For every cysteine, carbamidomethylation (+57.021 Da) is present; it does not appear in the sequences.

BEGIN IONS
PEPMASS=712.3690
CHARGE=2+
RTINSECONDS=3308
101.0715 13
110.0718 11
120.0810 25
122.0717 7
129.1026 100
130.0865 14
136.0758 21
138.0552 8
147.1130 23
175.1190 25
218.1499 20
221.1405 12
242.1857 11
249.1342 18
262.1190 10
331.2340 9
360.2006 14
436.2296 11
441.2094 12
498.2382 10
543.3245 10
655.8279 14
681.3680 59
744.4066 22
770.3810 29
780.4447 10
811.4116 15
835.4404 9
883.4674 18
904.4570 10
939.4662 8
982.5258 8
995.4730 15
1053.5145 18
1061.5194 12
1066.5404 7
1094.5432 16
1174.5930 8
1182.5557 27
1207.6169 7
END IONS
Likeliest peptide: LKENQEFVNFR, secure
Monoisotopic mass: 1422.7256 Da | Mass error: -1.5 ppm | Share of listed intensity explained: 24% | Bonds covered: 7 of 10 | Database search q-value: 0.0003 | Source protein: Protein NipSnap homolog 2 (Nipsnap2, O55126) | Location: 139-149 | Neutral mass: 1422.723 Da | Order taken from the database: E6-V8, N9-F10
Interpreted peaks:
imm(Q)	101.07
imm(F)	120.08
y1	175.12
b2	242.19
y3	436.23
y10^2	655.83
y6	811.41
y7	939.47
y8	1053.51
y9	1182.56

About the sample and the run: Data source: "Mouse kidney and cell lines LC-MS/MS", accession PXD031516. The sample was obtained from Mus musculus. Experimental condition: genotype: wild type. Proteins were digested with trypsin. Fragmentation by HCD.